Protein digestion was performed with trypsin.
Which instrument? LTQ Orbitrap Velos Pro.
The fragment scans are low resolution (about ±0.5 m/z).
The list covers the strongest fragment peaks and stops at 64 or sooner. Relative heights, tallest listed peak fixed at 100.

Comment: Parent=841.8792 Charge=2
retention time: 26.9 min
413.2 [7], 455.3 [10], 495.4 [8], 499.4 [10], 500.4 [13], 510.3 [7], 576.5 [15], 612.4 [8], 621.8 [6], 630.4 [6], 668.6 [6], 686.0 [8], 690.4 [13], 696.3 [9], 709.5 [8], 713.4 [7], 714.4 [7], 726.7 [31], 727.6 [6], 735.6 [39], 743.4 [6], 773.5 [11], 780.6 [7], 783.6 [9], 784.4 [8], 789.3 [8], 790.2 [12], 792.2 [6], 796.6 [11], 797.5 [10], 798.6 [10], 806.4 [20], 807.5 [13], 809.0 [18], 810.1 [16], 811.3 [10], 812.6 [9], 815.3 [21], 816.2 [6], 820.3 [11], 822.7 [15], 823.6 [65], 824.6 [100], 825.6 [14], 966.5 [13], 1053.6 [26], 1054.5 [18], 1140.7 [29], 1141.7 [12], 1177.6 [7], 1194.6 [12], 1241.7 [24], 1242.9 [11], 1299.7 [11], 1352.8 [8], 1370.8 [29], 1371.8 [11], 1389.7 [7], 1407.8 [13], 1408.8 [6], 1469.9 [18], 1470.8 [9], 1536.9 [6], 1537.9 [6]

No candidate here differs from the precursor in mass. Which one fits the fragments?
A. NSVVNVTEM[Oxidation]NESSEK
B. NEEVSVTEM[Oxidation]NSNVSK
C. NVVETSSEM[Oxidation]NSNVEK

Candidate C, NVVETSSEM[Oxidation]NSNVEK. Count the b and y ions that match: 4 for A, 2 for B and 16 for C.

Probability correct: 0.99
Assigned peaks: 735.6 = y13²⁺, 726.7 = y13-H2O²⁺, 1140.7 = y10, 1370.8 = y12, 1053.6 = y9, 1241.7 = y11, 1054.5 = y9 iso1, 1469.9 = y13, 576.5 = y5, 1407.8 = b13, 690.4 = y6, 966.5 = y8, 1194.6 = b11, 1141.7 = y10 iso1, 1242.9 = y11 iso1, 1371.8 = y12 iso1, 1470.8 = y13 iso1, 612.4 = b6-H2O, 686.0 = y12²⁺, 1352.8 = y12-H2O, 1177.6 = b11-NH3, 1389.7 = b13-H2O, 1408.8 = b13 iso1, 1537.9 = b14 iso1, 1536.9 = b14, 630.4 = b6